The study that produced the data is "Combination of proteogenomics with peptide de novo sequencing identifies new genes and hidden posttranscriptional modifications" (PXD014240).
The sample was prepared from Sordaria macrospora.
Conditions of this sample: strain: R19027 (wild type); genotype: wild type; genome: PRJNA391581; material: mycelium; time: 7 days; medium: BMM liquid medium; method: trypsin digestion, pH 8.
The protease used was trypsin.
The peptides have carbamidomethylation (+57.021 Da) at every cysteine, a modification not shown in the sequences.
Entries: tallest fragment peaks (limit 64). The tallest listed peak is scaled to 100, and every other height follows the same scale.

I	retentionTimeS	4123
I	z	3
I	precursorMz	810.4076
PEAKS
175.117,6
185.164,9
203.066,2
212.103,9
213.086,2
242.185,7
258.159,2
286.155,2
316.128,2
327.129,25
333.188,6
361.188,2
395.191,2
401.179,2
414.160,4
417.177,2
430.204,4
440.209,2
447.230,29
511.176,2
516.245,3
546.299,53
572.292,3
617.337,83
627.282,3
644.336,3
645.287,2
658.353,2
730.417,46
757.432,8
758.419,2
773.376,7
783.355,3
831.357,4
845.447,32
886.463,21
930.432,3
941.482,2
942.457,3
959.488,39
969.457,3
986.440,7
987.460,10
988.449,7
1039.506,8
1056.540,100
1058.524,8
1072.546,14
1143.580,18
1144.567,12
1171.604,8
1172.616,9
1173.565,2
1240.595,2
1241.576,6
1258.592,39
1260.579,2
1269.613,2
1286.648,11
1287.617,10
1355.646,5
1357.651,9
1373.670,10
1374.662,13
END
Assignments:
| m/z | ion |
|---|---|
| 175.117 | y1 +R |
| 333.188 | y3 +SA |
| 447.230 | y4 +N |
| 546.299 | y5 +V |
| 617.337 | y6 +A |
| 730.417 | y7 +L |
| 845.447 | y8 +D |
| 959.488 | y9 +N |
| 1056.540 | y10 +P |
| 1143.580 | y11 +S |
| 572.292 | y11++ |
| 1258.592 | y12 +D |
| 1357.651 | y13 +V |
| 242.185 | b2 +IK |
| 658.353 | b6 |
| 757.432 | b7 +V |
| 886.463 | b8 +E |
| 1072.546 | b9 +W |
| 1171.604 | b10 +V |
| 1286.648 | b11 +D |
| 1373.670 | b12 +S |
| 942.457 | b17++ |
| 430.204 | y4-NH3 |
| 941.482 | y9-H2O |
| 1039.506 | y10-NH3 |
| 1240.595 | y12-H2O |
| 1241.576 | y12-NH3 |
| 1269.613 | b11-NH3 |
| 1355.646 | b12-H2O |
| 203.066 | internal DS |
| 212.103 | internal PN |
| 213.086 | internal PD |
| 258.159 | internal WV-CO |
| 286.155 | internal WV |
| 316.128 | internal EW |
| 327.129 | internal PND |
| 401.179 | internal WVD |
| 414.160 | internal DSPN |
| 417.177 | internal FGPD |
| 440.209 | internal PNDL |
| 1172.616 | b10 isotope |
| 1374.662 | b12 isotope |
Matches:
  IKFGPDVEWVDSPNDLAVNSAR - high
Modifications: none
Formula: C108H165N29O35
Calculated mass: 2428.2023 Da
Explained intensity: 86%
Backbone bonds with an ion: 16 of 21
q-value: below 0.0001
Source protein: L-2-hydroxyglutarate dehydrogenase, mitochondrial (SMACR_03784, A0A8S8ZFF2)
Protein positions: 328-349
Order not shown by the fragments: I1-K2, F3-D6, S20-A21